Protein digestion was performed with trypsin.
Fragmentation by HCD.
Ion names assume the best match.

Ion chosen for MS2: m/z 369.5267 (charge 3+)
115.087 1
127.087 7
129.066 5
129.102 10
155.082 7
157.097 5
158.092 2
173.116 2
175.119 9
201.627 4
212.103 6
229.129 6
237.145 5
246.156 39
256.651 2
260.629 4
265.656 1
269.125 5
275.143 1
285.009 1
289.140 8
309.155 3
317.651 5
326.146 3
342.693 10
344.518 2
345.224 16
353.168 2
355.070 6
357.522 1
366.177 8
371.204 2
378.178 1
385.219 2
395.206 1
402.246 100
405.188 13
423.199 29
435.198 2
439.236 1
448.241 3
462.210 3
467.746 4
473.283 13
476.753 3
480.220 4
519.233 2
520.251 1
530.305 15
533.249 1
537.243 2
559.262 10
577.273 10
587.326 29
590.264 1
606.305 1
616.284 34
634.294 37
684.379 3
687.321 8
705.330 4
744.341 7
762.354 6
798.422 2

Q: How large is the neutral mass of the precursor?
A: A neutral mass of 1105.558 Da follows from (m/z − 1.00728) × 3.

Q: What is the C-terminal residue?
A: Arginine [R].

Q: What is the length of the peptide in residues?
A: Residues: 14.

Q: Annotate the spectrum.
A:
y1 175.119
y2 246.156
y3 345.224
y3 2+ 173.116
y4 402.246
y4 2+ 201.627
y5 473.283
y5 2+ 237.145
y6 530.305
y6 2+ 265.656
y7 587.326
y8 684.379
y8 2+ 342.693
y9 2+ 371.204
y10 798.422
y11 2+ 448.241
y12 2+ 476.753
b2 155.082
b3 212.103
b4 309.155
b5 366.177
b6 423.199
b7 520.251
b8 577.273
b9 634.294
b10 705.330
b11 762.354
y1-NH3 158.092
y2-NH3 229.129
y4-NH3 385.219
b6-H2O 405.188
b8-H2O 559.262
b9-H2O 616.284
b10-H2O 687.321
b11-H2O 744.341
a2 127.087
a6 395.206
internal GA 129.066
internal GV-CO 129.102
internal GV 157.097
internal GPGG 269.125

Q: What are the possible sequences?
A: GPGPGGPGGAGVAR (confident)

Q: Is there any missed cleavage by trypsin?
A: The peptide contains none.

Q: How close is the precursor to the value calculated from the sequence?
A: Calc. m/z 369.5282, error -4.1 ppm.

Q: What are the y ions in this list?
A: y1, y2, y3, y4, y5, y6, y7, y8, y9, y10, y11 and y12.

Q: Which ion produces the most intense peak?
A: Identity of m/z 402.246: y4 - the last 4 residues (GVAR), charge 1+.